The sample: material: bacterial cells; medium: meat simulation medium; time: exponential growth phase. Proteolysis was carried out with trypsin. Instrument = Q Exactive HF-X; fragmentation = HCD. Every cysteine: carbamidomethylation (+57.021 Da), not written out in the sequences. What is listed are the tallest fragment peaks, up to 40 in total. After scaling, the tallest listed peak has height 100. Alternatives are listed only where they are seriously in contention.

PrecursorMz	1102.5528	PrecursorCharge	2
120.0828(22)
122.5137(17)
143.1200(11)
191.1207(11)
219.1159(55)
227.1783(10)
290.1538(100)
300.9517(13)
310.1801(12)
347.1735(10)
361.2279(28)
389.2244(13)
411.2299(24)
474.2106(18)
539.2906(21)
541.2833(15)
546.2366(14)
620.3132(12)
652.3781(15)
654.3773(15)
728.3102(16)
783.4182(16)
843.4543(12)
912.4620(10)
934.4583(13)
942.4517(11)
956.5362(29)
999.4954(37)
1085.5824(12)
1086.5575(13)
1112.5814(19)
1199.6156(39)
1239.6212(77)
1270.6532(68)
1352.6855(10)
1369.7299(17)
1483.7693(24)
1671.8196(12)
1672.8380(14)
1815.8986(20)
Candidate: FAAVGSGMNVASLSEMLQTYK
Confidence: confident, 99%
Other contenders: -
Formula: C96H154N24O31S2
Theoretical neutral mass: 2203.0653 Da
Error: +11.7 ppm
Matched intensity: 65%
From protein: TerD family protein (RAK27_13145, A0AAW9JVI9)
Species: Carnobacterium maltaromaticum
Observed mass: 2203.091 Da
Matched peaks: {"120.08": "imm F", "191.12": "a2", "219.12": "b2", "290.15": "b3", "310.18": "y2", "361.23": "a4", "389.22": "b4", "411.23": "y3", "539.29": "y4", "652.38": "y5", "783.42": "y6", "912.46": "y7", "934.46": "b10", "999.50": "y8", "1112.58": "y9", "1199.62": "y10", "1270.65": "y11", "1352.69": "y12-NH3", "1369.73": "y12", "1483.77": "y13", "1671.82": "y15", "1815.90": "y17"}